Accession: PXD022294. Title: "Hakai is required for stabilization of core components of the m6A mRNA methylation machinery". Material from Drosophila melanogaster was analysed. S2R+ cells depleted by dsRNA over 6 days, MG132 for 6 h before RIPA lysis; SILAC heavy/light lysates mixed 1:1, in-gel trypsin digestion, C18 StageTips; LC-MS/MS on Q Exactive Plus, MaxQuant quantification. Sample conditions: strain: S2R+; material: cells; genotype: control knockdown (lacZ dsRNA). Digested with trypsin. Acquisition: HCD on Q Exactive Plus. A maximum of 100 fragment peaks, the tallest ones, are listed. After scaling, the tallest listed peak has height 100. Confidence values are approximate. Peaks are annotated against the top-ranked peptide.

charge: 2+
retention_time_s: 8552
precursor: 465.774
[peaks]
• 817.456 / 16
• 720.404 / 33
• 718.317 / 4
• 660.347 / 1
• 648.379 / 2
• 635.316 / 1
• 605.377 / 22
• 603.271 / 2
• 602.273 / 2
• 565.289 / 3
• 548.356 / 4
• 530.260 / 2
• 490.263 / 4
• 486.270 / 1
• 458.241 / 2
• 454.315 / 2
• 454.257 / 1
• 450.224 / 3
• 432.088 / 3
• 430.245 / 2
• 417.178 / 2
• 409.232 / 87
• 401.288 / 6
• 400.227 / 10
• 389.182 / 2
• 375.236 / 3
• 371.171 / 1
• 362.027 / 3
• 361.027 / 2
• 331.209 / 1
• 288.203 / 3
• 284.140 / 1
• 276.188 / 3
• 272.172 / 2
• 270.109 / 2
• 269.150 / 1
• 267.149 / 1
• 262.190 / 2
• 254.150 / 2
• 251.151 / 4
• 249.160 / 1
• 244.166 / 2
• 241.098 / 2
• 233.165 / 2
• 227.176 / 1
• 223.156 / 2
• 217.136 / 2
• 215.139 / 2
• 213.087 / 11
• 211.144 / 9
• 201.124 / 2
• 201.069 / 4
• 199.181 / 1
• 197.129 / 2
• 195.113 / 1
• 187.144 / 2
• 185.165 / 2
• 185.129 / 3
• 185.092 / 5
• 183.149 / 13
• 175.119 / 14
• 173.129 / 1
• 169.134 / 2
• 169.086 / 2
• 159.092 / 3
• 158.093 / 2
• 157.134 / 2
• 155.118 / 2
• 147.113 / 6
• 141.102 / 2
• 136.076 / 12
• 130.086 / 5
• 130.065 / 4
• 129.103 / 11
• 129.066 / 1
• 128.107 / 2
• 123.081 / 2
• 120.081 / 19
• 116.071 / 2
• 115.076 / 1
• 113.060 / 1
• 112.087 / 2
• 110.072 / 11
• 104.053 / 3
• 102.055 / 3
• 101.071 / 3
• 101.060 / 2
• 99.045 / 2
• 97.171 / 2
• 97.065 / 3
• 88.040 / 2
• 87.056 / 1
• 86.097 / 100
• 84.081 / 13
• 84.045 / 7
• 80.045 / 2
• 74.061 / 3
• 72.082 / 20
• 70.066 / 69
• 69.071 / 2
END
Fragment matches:
86.097  imm. L/I
409.232  y7 2+
70.066  imm. P
720.404  y6
605.377  y5
120.081  imm. F
817.456  y7
175.119  y1
183.149  a2
213.087  int(PD)
400.227  y7-H2O 2+
211.144  b2
401.288  y3
185.092  int(PD-CO)
548.356  y4
288.203  y2
88.040  imm. D
270.109  int(PDG)
112.087  imm. R-NH3
530.260  b5
158.093  y1-NH3
417.178  int(PDGF)
227.176  int(LI)
199.181  int(LI-CO)
Suggested sequence: LPDGFLIR
ID confidence: 99%
Alternatives: -
Modified residues: none; Formula: C44H71N11O11; Intensity explained: 66%; Backbone bonds with an ion: 7 of 7; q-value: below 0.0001; Protein: Tudor domain-containing protein krimp (krimp, A1ZAC4); Organism: Drosophila melanogaster; Order not fixed by the main ion series: none